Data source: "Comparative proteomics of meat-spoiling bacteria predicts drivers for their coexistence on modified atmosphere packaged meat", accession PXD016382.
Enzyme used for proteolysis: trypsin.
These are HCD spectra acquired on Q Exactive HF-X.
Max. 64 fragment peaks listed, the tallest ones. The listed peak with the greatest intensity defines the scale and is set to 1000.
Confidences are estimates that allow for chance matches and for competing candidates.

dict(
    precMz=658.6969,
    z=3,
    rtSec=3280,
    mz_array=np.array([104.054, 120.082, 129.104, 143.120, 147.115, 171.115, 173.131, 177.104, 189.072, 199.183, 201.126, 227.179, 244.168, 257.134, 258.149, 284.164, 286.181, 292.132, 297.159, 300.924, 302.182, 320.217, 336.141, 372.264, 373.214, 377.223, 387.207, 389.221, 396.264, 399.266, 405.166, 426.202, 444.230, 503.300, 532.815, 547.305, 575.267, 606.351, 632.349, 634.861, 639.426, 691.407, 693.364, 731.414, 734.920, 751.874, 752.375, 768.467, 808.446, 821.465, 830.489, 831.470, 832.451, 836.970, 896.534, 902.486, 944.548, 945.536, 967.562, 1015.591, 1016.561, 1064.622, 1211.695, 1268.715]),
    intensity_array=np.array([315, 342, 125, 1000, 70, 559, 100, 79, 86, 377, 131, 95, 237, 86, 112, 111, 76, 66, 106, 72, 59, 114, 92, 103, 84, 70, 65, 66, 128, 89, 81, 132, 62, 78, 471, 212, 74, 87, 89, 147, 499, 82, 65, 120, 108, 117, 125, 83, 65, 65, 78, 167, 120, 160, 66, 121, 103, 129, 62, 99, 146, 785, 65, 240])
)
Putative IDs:
1) AVMGFSIGFPAQEPGIKPK, probability 0.99
Modified residues: none | Formula: C92H144N22O24S | Bond coverage: 14 of 18 | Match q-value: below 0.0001 | Organism: Leuconostoc gelidum | Residues whose order the peaks leave open: A1-V2, G4-F5, P14-I16
Peak labels: y1+ at 147.12, y2+ at 244.17, y3+ at 372.26, y6+ at 639.43, y6++ at 320.22, y7+ at 768.47, y8+ at 896.53, y9+ at 967.56, y10+ at 1064.62, y10++ at 532.82, y11+ at 1211.70, y11++ at 606.35, y12+ at 1268.72, y12++ at 634.86, y13++ at 691.41, y14++ at 734.92, y16++ at 836.97, y17++ at 902.49, b2+ at 171.12, y1-H2O+ at 129.10, b6-H2O+ at 575.27, a2+ at 143.12, internal SI-CO at 173.13, internal MG at 189.07, internal SI at 201.13, internal SIG at 258.15, internal GFS at 292.13, internal PAQ at 297.16, internal MGF at 336.14, internal PGIK at 396.26, internal PAQE at 426.20, internal FPAQ at 444.23, Imm-M at 104.05, Imm-F at 120.08
Probable second peptide in the scan: TSLAIDTILNQK, charge 2, m/z 658.88; its peaks: b4+ at 373.21, y3+ at 389.22, y7+ at 831.47, y8+ at 944.55, y9+ at 1015.59